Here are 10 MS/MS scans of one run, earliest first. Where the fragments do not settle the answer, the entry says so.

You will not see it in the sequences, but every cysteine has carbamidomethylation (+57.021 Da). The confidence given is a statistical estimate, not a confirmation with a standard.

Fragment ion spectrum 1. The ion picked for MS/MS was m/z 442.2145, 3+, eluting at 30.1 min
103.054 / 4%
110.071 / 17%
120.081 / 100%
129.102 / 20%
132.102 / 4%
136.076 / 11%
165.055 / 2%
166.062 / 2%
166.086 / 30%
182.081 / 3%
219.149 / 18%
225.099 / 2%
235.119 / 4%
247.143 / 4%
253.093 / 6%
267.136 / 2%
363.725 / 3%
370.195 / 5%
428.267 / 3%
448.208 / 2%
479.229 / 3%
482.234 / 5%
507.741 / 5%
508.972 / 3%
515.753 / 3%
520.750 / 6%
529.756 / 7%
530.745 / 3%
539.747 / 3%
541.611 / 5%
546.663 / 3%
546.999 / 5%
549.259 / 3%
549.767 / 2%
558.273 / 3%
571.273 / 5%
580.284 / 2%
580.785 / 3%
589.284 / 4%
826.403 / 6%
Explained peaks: 120.08 = Imm-F, 166.09 = y1, 219.15 = a2, 110.07 = Imm-H, 529.76 = b9++, 826.40 = y7, 253.09 = DH internal, 520.75 = b9-H2O++, 482.23 = y8++, 571.27 = b10-H2O++, 589.28 = y10++, 247.14 = b2, 539.75 = y9++, 530.75 = y9-H2O++, 479.23 = b8++, 580.79 = b10++ isotope, 225.10 = DH-CO internal, 267.14 = y2, 580.28 = b10++
Matches:
#1 FVDHNSRTTTF [confident]
Calculated monoisotopic mass: 1323.6208 Da | Precursor error: +0.7 ppm | Cleavages seen: 7 of 10 | Source protein: E3 ubiquitin-protein ligase HECW2 (HECW2, Q9P2P5)

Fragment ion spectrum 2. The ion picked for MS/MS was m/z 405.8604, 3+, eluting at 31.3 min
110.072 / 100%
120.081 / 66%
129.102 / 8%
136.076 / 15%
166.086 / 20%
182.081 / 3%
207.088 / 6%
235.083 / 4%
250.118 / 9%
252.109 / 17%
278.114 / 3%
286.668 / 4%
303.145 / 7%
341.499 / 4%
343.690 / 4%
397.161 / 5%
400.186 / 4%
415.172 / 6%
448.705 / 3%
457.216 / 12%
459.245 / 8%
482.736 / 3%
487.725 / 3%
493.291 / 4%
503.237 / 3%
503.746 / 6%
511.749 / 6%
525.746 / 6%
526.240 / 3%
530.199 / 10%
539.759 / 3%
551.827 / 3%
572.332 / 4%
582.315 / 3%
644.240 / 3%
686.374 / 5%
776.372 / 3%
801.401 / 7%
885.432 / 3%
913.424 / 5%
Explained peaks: 110.07 = Imm-H, 120.08 = Imm-F, 166.09 = y1, 252.11 = b2, 136.08 = Imm-Y, 457.22 = b7++, 530.20 = b4, 250.12 = NY-CO internal, 459.25 = y3, 801.40 = y6, 303.15 = y2, 525.75 = b8++, 415.17 = b3, 686.37 = y5, 397.16 = b3-H2O, 913.42 = b7, 572.33 = y4, 343.69 = y5++, 235.08 = b2-NH3, 286.67 = y4++, 400.19 = prec-NH3+++, 644.24 = b5, 448.71 = b7-NH3++, 482.74 = y7++, 278.11 = NY internal, 885.43 = a7, 539.76 = y8++
Matches:
#1 HNYDNLRHF [confident]
Calculated monoisotopic mass: 1214.5581 Da | Precursor error: +1.0 ppm | Cleavages seen: 8 of 8 | Source protein: Glutaminase kidney isoform, mitochondrial (GLS, O94925)

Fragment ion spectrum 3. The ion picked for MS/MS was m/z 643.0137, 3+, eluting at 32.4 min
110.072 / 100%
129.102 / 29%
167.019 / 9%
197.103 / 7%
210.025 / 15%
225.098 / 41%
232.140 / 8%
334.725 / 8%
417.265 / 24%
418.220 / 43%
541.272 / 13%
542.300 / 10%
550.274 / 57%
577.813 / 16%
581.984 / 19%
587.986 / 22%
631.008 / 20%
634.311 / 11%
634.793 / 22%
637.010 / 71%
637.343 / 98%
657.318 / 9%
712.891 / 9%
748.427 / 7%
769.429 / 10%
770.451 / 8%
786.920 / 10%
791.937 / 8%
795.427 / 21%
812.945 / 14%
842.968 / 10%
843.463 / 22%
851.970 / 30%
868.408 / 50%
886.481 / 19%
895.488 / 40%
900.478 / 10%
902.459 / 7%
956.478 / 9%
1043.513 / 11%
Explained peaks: 110.07 = Imm-H, 637.34 = prec-NH3+++, 637.01 = prec-H2O+++, 225.10 = b2, 895.49 = y15++, 851.97 = y14++, 417.27 = y6++, 843.46 = y14-NH3++, 795.43 = y13++, 886.48 = y15-H2O++, 786.92 = y13-NH3++, 842.97 = y14-H2O++, 197.10 = a2
Matches:
#1 HSIGVQVEEDKRRARF [probable]
Calculated monoisotopic mass: 1926.0184 Da | Precursor error: +0.5 ppm | Cleavages seen: 4 of 15 | Source protein: Disks large-associated protein 3 (DLGAP3, O95886)

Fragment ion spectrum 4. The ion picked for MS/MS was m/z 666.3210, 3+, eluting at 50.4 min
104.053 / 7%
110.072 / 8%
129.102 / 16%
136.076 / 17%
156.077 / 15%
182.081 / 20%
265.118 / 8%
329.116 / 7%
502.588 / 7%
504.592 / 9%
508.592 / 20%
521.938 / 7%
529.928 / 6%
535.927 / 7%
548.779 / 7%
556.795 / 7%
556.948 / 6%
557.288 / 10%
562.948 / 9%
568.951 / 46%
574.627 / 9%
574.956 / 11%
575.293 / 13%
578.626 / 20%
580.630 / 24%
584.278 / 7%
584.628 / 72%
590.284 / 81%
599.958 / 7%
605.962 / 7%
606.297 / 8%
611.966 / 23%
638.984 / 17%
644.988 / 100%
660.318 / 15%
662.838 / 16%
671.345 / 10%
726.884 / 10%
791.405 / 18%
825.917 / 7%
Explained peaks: 644.99 = prec-CH4SO+++, 590.28 = y14+++, 182.08 = y1, 791.41 = b13++, 136.08 = Imm-Y, 662.84 = b11++, 660.32 = prec-H2O+++, 726.88 = b12++, 265.12 = y2-CH4SO, 825.92 = b14-H2O++, 104.05 = Imm-M, 329.12 = y2, 556.80 = b9++
Matches:
#1 LDERTPRLMPDKESM[+15.9949]Y [probable]
Calculated monoisotopic mass: 1995.9394 Da | Precursor error: +0.9 ppm | Cleavages seen: 7 of 15 | Source protein: Ganglioside-induced differentiation-associated protein 1 (GDAP1, Q8TB36)

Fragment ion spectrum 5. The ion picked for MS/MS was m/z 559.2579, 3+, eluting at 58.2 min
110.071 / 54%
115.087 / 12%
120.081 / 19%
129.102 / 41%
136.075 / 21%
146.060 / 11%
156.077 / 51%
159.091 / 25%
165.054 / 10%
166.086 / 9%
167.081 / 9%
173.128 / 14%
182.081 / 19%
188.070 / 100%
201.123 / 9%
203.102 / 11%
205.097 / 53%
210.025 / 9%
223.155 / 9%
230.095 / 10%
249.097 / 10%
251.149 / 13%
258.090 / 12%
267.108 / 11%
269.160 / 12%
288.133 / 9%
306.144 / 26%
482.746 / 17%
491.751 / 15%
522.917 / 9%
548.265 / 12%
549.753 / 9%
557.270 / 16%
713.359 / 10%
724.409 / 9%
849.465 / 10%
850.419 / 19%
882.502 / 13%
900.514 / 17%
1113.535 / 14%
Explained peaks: 110.07 = Imm-H, 205.10 = y1, 306.14 = y2, 159.09 = Imm-W, 482.75 = b9-H2O++, 557.27 = b10++, 491.75 = b9++, 1113.54 = b10, 548.27 = b10-H2O++, 203.10 = b2, 288.13 = y2-H2O
Matches:
#1 TTNKEHAVTMPCTW [probable]
Calculated monoisotopic mass: 1674.7494 Da | Precursor error: +1.5 ppm | Cleavages seen: 5 of 13 | Source protein: Guanine nucleotide-binding protein subunit beta-5 (GNB5, O14775)

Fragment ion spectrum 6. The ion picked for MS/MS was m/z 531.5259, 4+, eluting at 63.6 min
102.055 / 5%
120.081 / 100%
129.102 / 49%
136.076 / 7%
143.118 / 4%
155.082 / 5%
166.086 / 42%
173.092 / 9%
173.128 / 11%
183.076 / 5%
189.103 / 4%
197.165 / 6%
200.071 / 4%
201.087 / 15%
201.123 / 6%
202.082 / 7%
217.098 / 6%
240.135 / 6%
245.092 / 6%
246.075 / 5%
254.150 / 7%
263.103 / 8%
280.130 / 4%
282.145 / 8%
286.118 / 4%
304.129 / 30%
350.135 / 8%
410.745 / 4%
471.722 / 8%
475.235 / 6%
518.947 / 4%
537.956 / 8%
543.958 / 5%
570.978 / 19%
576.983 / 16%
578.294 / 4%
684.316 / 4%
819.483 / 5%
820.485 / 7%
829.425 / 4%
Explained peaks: 120.08 = Imm-F, 166.09 = y1, 201.09 = b2, 173.13 = SI-CO internal, 173.09 = a2, 350.14 = y3-NH3, 263.10 = y2-NH3, 282.15 = b3-H2O, 471.72 = b8-H2O++, 202.08 = SN internal, 201.12 = SI internal, 183.08 = b2-H2O, 102.06 = a1, 829.43 = b16++, 280.13 = y2
Matches:
#1 EAVEKCKDAGLAKSIGVSNF [possible]

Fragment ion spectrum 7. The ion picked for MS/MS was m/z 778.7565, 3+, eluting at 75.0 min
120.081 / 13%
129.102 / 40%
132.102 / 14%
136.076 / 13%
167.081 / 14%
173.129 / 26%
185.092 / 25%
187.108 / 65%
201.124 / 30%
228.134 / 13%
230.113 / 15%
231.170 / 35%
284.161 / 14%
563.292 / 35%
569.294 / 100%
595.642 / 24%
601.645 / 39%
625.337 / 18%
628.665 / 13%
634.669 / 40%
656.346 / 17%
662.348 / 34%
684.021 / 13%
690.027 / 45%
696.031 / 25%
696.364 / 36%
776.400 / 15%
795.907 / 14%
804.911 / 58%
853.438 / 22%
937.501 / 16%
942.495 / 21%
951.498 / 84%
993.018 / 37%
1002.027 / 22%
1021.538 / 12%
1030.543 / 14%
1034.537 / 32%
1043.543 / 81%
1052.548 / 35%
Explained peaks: 951.50 = b16++, 1043.54 = b18-H2O++, 804.91 = b13++, 993.02 = b17-H2O++, 1052.55 = b18++, 231.17 = y2, 853.44 = b14++, 1002.03 = b17++, 942.50 = b16-H2O++, 776.40 = b12++, 132.10 = y1, 795.91 = b13-H2O++
Matches:
#1 EIKKCDLHRLEEGPPVTTVL [probable]
Calculated monoisotopic mass: 2333.2413 Da | Precursor error: +2.7 ppm | Cleavages seen: 7 of 19 | Source protein: Pyruvate dehydrogenase E1 component subunit alpha, somatic form, mitochondrial (PDHA1, P08559)

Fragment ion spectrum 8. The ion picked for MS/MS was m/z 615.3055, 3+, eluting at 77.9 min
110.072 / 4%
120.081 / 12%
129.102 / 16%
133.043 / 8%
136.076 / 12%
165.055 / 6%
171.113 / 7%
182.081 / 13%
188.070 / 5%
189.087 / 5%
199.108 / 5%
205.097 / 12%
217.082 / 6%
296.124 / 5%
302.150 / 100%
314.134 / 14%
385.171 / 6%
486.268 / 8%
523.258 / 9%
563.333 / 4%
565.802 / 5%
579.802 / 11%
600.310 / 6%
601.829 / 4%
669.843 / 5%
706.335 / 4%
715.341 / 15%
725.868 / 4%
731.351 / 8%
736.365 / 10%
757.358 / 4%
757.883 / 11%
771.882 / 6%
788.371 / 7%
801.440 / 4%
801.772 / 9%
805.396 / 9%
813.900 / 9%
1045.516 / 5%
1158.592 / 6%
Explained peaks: 302.15 = y2, 314.13 = PTD internal, 205.10 = y1, 579.80 = b10++, 736.37 = b13++, 523.26 = b9++, 731.35 = b6, 486.27 = b4, 788.37 = b7, 171.11 = PT-CO internal, 600.31 = b5, 771.88 = b14++, 217.08 = TD internal, 385.17 = PTDA internal, 1158.59 = b10, 296.12 = PTD-H2O internal, 199.11 = PT internal, 669.84 = b12-H2O++, 1045.52 = b9, 189.09 = TD-CO internal
Matches:
#1 RTIDNMGKEIPTDAPW [confident]
Calculated monoisotopic mass: 1842.8934 Da | Precursor error: +0.7 ppm | Cleavages seen: 9 of 15 | Source protein: Amine oxidase [flavin-containing] A (MAOA, P21397)

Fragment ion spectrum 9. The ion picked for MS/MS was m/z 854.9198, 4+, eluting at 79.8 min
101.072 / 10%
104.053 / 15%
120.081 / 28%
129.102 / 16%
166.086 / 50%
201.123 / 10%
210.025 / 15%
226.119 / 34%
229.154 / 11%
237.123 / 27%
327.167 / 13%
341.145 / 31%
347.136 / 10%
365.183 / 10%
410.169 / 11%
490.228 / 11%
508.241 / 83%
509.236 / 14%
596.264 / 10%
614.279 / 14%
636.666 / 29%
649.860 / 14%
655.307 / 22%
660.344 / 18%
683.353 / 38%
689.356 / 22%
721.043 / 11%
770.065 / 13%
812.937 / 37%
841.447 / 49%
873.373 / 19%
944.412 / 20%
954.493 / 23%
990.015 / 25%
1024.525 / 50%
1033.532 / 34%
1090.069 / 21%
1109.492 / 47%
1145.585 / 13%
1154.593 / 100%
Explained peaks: 1154.59 = b25++, 166.09 = y1, 1024.53 = b23-H2O++, 841.45 = b19++, 1109.49 = y11, 812.94 = b18++, 1033.53 = b23++, 226.12 = AGP internal, 341.15 = PGAD internal, 636.67 = b21+++, 120.08 = Imm-F, 237.12 = y2, 990.02 = b22++, 954.49 = b21++, 689.36 = b23+++, 1090.07 = b24++, 660.34 = b22+++, 104.05 = Imm-M, 649.86 = b14++, 770.07 = b25+++, 327.17 = PTGA internal, 1145.59 = b25-H2O++, 201.12 = SL internal, 347.14 = SMQ internal, 101.07 = Imm-Q, 365.18 = y3
Matches:
#1 KGTKGPGITGTKGDPTGAGPEASLEPGADSVSMQAF [probable]
Calculated monoisotopic mass: 3415.6566 Da | Precursor error: -1.9 ppm | Cleavages seen: 11 of 35 | Source protein: RNA-binding protein 10 (RBM10, P98175)

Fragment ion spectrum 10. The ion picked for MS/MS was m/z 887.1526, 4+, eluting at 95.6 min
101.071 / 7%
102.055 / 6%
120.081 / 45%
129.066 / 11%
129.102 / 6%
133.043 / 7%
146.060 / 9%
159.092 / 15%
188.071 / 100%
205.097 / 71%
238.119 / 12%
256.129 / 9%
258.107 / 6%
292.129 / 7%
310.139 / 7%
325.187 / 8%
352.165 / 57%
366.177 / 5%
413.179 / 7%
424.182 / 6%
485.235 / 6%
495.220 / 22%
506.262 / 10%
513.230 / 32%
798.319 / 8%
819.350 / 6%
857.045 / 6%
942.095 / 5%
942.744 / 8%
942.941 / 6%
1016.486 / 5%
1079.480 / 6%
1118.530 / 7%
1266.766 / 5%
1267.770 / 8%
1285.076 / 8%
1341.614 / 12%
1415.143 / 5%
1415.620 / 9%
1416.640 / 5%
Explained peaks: 205.10 = y1, 352.17 = y2, 120.08 = Imm-F, 513.23 = b6, 495.22 = b6-H2O, 159.09 = Imm-W, 238.12 = PSA-H2O internal, 129.07 = b2, 256.13 = PSA internal, 413.18 = PGGGGS internal, 101.07 = a2, 133.04 = Imm-C(cam), 1118.53 = y20++, 258.11 = b3, 1079.48 = b14, 424.18 = b5-H2O, 485.24 = a6, 102.06 = Imm-E, 366.18 = HDL internal
Matches:
#1 GAEPSAPGGGGSPGACPALGTKSCSSSCAVHDLIFW [possible]

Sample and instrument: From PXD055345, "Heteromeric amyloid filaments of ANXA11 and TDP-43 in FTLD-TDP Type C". The sample under study is from Homo sapiens. Recorded for this sample: material: prefrontal cortex, sarkosyl-insoluble filament extract; clinical group: FTLD-TDP type C; extract: sarkosyl-insoluble, chymotrypsin digest; fraction: 3. The digest was prepared with chymotrypsin. Setup: Q Exactive Plus, HCD.